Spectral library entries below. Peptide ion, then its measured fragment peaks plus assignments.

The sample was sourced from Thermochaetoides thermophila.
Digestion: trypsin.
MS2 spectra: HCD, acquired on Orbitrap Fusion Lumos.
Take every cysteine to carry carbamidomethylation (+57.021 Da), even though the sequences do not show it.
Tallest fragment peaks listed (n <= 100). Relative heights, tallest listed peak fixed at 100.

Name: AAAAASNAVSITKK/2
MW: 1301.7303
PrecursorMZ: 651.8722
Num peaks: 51
214.118 75 b3
221.103 16
230.149 11 internal TK
231.097 10
236.622 7
239.094 7
240.095 7
240.134 12
243.675 7
247.025 7
249.098 42
257.161 25 a4
267.108 20
270.438 7
285.155 57 b4
296.388 7
311.170 12
328.198 16 a5
350.145 29
354.177 9
354.501 7
356.193 11 b5
366.700 6
376.255 15 y3
398.200 7
403.144 8
433.182 13
443.224 12 b6
461.178 8
474.280 19 y9++
474.462 7
479.187 8
509.798 9 y10++
545.318 25 y11++
555.813 7
564.799 14
576.372 25 y5
580.835 34 y12++
588.298 26
616.353 14 y13++
628.304 11 b8
633.225 41
675.438 10 y6
746.477 15 y7
788.337 8
791.199 8
860.519 29 y8
947.550 100 y9
1018.588 96 y10
1089.624 42 y11
1160.660 26 y12
Confidence in the match: 0.99